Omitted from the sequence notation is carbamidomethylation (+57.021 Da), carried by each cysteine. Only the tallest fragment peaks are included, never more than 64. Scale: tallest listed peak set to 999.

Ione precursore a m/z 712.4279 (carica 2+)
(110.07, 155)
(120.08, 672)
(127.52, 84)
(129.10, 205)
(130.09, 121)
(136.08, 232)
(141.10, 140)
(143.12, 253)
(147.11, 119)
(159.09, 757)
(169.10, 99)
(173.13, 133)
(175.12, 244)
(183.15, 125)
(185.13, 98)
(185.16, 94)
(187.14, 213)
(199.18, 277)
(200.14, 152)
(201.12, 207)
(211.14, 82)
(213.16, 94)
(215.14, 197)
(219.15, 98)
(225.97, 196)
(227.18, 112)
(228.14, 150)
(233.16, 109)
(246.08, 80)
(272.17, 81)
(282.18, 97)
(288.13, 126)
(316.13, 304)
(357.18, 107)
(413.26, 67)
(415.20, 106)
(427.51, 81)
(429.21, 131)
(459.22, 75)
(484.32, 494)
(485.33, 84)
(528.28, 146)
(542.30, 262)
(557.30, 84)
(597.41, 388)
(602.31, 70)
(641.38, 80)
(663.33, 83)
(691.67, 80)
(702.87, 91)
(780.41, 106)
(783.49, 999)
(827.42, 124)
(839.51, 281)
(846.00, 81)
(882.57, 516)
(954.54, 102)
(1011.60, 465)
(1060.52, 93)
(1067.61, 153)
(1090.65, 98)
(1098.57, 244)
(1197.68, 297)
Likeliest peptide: LLWEVWIPVIR
P(correct): 99%
Lower-ranked matches: none in contention
Mods: none
Molecular formula: C72H110N16O14
Error: +1.8 ppm
Matched intensity: 50%
Bonds covered: 7 of 10
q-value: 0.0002
Residues the ladder does not order: P8-I10
Peaks accounted for:
(110.07, 155) n/a
(120.08, 672) n/a
(127.52, 84) n/a
(129.10, 205) n/a
(130.09, 121) n/a
(136.08, 232) n/a
(141.10, 140) n/a
(143.12, 253) n/a
(147.11, 119) n/a
(159.09, 757) immonium W
(169.10, 99) n/a
(173.13, 133) n/a
(175.12, 244) y1
(183.15, 125) int IP-CO
(185.13, 98) n/a
(185.16, 94) int VI-CO
(187.14, 213) n/a
(199.18, 277) a2
(200.14, 152) n/a
(201.12, 207) n/a
(211.14, 82) int IP
(213.16, 94) int VI
(215.14, 197) n/a
(219.15, 98) n/a
(225.97, 196) n/a
(227.18, 112) b2
(228.14, 150) n/a
(233.16, 109) n/a
(246.08, 80) n/a
(272.17, 81) n/a
(282.18, 97) n/a
(288.13, 126) int WE-CO
(316.13, 304) int WE
(357.18, 107) n/a
(413.26, 67) b3
(415.20, 106) int WEV
(427.51, 81) n/a
(429.21, 131) n/a
(459.22, 75) n/a
(484.32, 494) y4
(485.33, 84) n/a
(528.28, 146) int LWEV
(542.30, 262) b4
(557.30, 84) n/a
(597.41, 388) y5
(602.31, 70) n/a
(641.38, 80) b5
(663.33, 83) n/a
(691.67, 80) n/a
(702.87, 91) n/a
(780.41, 106) n/a
(783.49, 999) y6
(827.42, 124) n/a
(839.51, 281) n/a
(846.00, 81) n/a
(882.57, 516) y7
(954.54, 102) n/a
(1011.60, 465) y8
(1060.52, 93) n/a
(1067.61, 153) n/a
(1090.65, 98) n/a
(1098.57, 244) n/a
(1197.68, 297) y9

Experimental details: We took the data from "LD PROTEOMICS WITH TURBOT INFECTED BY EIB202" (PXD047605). The sample under study is from Scophthalmus maximus. Digestion of the proteins employed trypsin. The spectra come from Q Exactive HF, and fragmentation was by HCD.